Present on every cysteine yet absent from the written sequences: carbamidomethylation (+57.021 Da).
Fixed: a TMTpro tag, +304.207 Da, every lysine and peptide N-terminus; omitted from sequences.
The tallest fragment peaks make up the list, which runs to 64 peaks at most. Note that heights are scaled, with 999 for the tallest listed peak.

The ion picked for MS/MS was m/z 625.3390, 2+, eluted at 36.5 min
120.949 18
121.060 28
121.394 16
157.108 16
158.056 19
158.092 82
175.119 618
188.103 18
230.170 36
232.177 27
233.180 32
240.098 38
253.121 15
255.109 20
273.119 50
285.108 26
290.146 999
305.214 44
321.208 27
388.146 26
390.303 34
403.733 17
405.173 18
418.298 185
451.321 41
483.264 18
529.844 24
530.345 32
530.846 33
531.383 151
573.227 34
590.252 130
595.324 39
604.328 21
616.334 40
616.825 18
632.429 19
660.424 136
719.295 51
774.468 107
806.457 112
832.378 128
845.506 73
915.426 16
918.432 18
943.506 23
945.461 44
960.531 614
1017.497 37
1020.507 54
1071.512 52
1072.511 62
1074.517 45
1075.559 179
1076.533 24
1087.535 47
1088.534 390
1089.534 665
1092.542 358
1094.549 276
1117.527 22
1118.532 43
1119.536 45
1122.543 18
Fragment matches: y1 175.119 | y2 290.146 | y3 405.173 | y5 590.252 | y6 719.295 | y7 832.378 | b1 418.298 | b2 531.383 | b3 660.424 | b4 774.468 | b5 845.506 | b6 960.531 | b7 1075.559 | y1-H2O 157.108 | y1-NH3 158.092 | y2-NH3 273.119 | y3-NH3 388.146 | y5-NH3 573.227 | b6-NH3 943.506 | a1 390.303 | a3 632.429 | parent-H2O²⁺ 616.334 | parent-NH3²⁺ 616.825 | cleaved tag 305.214
Peptide: LLENADDR
Confidence in the match: confident
Alternatives: none found
Modifications: only the fixed ones | Monoisotopic mass: 1248.6635 Da | Backbone bonds with an ion: 7 of 7 | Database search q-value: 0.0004 | Species: Mus musculus | Order not shown by the fragments: none

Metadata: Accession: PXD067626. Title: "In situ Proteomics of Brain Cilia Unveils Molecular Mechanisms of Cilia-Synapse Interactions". Species: Mus musculus. Recorded for this sample: extract: streptavidin-enriched biotinylated proteins; fraction: fraction 2. Proteolysis: trypsin. Precursor fragmentation: HCD.